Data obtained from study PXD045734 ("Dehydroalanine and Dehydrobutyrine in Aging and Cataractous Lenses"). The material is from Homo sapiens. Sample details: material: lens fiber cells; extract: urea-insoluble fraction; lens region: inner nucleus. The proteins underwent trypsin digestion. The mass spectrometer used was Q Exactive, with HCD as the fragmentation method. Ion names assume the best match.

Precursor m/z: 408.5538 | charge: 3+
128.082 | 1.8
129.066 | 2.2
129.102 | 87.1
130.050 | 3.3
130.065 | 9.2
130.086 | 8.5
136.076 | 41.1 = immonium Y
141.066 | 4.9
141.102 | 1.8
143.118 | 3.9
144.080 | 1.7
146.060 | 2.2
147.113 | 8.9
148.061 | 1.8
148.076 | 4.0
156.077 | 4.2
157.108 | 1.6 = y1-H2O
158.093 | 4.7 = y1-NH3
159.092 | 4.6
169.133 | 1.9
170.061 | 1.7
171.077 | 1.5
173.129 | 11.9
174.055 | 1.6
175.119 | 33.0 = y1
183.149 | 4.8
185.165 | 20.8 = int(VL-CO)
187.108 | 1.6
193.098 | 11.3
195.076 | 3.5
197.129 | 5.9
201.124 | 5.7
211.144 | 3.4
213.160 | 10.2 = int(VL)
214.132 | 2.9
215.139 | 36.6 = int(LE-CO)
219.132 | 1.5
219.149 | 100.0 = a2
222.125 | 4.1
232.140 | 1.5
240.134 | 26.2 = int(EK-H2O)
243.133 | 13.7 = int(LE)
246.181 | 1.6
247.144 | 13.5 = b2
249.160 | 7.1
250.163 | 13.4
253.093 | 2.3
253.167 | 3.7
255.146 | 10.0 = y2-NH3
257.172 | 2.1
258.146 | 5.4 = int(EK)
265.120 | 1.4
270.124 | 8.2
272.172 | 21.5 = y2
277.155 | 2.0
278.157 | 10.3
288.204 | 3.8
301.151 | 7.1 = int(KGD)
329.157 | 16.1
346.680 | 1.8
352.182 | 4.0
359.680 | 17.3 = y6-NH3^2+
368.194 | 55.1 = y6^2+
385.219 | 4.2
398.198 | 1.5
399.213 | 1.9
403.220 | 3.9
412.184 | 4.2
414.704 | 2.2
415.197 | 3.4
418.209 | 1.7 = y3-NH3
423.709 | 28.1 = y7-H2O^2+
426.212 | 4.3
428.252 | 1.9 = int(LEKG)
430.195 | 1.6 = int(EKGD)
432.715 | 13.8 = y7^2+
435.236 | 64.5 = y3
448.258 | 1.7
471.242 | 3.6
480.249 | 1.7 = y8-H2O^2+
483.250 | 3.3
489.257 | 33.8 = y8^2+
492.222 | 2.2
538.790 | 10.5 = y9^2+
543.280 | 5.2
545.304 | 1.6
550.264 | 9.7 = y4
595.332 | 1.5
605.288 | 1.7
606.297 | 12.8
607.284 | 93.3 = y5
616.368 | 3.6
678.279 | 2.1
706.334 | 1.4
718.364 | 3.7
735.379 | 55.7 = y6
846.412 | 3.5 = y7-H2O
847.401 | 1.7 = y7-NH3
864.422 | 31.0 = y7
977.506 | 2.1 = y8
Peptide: FVLEKGDYPR (prob. 99%)
Modifications: none
Theoretical neutral mass: 1222.6346 Da
Mass error: +4.0 ppm
Share of listed intensity explained: 68%
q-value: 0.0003
Protein match: Beta-crystallin B3 (CRYBB3, P26998)
Taxon: Homo sapiens
Measured neutral mass: 1222.640 Da
Peptide ends: one end was not made by the enzyme